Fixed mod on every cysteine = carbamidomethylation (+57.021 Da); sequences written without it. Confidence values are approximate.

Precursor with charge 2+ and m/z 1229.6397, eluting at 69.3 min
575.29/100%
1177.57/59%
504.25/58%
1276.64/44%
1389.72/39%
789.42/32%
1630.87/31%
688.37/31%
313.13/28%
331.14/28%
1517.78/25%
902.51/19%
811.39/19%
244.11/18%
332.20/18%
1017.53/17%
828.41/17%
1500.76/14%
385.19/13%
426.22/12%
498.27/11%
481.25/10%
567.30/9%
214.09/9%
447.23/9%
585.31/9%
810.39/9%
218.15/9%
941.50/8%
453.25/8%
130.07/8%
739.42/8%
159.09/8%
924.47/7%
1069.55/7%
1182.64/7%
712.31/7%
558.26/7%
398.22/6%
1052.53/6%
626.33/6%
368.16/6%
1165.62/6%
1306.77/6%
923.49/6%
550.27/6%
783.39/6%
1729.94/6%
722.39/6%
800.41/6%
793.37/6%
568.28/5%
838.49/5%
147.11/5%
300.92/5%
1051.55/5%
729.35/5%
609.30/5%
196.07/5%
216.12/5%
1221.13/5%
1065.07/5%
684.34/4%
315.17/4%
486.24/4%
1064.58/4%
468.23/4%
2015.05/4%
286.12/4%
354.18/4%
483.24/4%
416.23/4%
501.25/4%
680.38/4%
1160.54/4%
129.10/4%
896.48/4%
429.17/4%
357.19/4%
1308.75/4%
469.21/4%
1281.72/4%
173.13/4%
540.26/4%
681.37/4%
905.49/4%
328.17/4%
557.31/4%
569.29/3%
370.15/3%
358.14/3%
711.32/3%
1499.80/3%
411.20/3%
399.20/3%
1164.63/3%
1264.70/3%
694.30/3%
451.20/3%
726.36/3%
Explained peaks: 129.10: y1-H2O, 147.11: y1, 159.09: immonium W, 216.12: a2, 218.15: y2, 244.11: b2, 286.12: internal-GGGN, 313.13: b3-H2O, 315.17: y3-NH3, 328.17: internal-GGNV, 331.14: b3, 332.20: y3, 358.14: internal-AGDN, 426.22: b4-H2O, 447.23: y4, 483.24: b5-H2O, 486.24: y5-H2O, 501.25: b5, 504.25: y5, 540.26: b6-H2O, 558.26: y6-NH3, 575.29: y6, 688.37: y7, 712.31: b8-NH3, 729.35: b8, 789.42: y8, 810.39: b9-H2O, 811.39: b9-NH3, 828.41: b9, 902.51: y9, 923.49: b10-H2O, 924.47: b10-NH3, 941.50: b10, 1017.53: y10, 1051.55: b11-H2O, 1052.53: b11-NH3, 1069.55: b11, 1160.54: y11-NH3, 1164.63: b12-H2O, 1165.62: b12-NH3, 1177.57: y11, 1182.64: b12, 1221.13: parent-NH3^2, 1276.64: y12, 1281.72: b13, 1389.72: y13, 1500.76: y14-NH3, 1517.78: y14, 1630.87: y15, 1729.94: y16, 2015.05: y20
Best candidate: GWSIGGGNVLQLVCDLTIAGDNAK (confidence 99%)
Modified residues: only the fixed ones
Chemical formula: C106H172N30O35S
Precursor error: +13.3 ppm
Cleavages seen: 20 of 23
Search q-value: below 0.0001
Neutral mass: 2457.265 Da

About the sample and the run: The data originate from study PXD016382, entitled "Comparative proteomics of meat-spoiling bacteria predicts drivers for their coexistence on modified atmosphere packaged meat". Recorded for this sample: material: bacterial cells; medium: meat simulation medium; time: exponential growth phase. Peptides were produced with trypsin as the protease. Data were collected with HCD fragmentation on Q Exactive HF-X.